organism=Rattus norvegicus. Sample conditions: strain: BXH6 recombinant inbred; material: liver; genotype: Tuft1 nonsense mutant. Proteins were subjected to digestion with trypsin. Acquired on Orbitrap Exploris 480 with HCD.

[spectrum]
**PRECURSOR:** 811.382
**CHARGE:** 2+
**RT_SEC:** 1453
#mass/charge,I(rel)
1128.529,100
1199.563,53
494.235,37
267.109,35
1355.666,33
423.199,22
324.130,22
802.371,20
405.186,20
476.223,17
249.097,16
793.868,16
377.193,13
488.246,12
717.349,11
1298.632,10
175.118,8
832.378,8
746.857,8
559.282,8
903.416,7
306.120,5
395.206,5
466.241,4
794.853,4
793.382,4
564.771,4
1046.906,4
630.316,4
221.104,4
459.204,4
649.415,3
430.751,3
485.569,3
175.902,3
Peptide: EHGVAPQADSAAPSER
Probability: 99%
Mods: none; Monoisotopic mass: 1620.7492 Da; Matched intensity: 89%; Backbone bonds with an ion: 12 of 15; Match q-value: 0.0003
Peak identities:
m/z 175.118: y1
m/z 488.246: y4
m/z 559.282: y5
m/z 630.316: y6
m/z 717.349: y7
m/z 832.378: y8
m/z 903.416: y9
m/z 1128.529: y11
m/z 564.771: y11(2+)
m/z 1199.563: y12
m/z 1298.632: y13
m/z 1355.666: y14
m/z 746.857: y15(2+)
m/z 267.109: b2
m/z 324.130: b3
m/z 423.199: b4
m/z 494.235: b5
m/z 249.097: b2-H2O
m/z 306.120: b3-H2O
m/z 405.186: b4-H2O
m/z 476.223: b5-H2O
m/z 395.206: a4
m/z 466.241: a5
m/z 802.371: prec-H2O(2+)